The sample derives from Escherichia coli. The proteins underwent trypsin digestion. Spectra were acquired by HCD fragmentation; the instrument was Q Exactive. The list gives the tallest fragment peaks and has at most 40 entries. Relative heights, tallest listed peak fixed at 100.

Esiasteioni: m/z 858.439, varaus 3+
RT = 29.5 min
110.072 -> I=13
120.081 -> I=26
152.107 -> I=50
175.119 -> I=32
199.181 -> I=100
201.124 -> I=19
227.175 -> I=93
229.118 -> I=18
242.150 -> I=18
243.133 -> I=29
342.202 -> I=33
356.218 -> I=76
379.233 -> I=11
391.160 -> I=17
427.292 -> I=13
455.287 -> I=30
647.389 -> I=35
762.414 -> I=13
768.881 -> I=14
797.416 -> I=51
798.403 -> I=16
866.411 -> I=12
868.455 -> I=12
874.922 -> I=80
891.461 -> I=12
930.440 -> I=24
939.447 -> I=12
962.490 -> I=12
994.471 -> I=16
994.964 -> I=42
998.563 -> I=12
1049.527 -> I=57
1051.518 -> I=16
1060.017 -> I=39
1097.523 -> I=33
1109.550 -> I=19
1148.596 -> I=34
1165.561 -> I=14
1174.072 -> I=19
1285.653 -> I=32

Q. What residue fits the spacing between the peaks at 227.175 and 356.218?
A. The gap amounts to 129.043; the matching residue is glutamate (E) at residue mass 129.043.

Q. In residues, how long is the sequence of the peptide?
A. The peptide is 21 residues long.

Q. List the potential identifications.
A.
1. ILEVLQEPDNHHVSAEDLYK[Crotonyl]R [0.99]

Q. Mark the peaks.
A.
175.119,y1
647.389,y4
762.414,y5
891.461,y6
962.490,y7
1049.527,y8
1148.596,y9
1285.653,y10
768.881,y12^2
874.922,y14^2
939.447,y15^2
1060.017,y17^2
1109.550,y18^2
1174.072,y19^2
227.175,b2
356.218,b3
455.287,b4
866.411,y14-NH3^2
930.440,y15-H2O^2
994.471,y16-H2O^2
994.964,y16-NH3^2
1165.561,y19-NH3^2
199.181,a2
427.292,a4
201.124,internal-EV-CO
229.118,internal-EV
242.150,internal-LQ
243.133,internal-LE
342.202,internal-LEV
110.072,imm. H

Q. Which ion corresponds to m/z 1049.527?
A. m/z 1049.527 is identified as y8, representing the last 8 residues (SAEDLYKR), charge 1+.

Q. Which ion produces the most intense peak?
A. The signal at m/z 199.181 is annotated a2: the first 2 residues (IL), charge 1+, minus CO.

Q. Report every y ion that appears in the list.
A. y1, y4, y5, y6, y7, y8, y9, y10, y12, y14, y15, y17, y18 and y19.

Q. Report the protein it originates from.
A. Ferric uptake regulation protein (fur, P0A9B1), residues 22 to 42.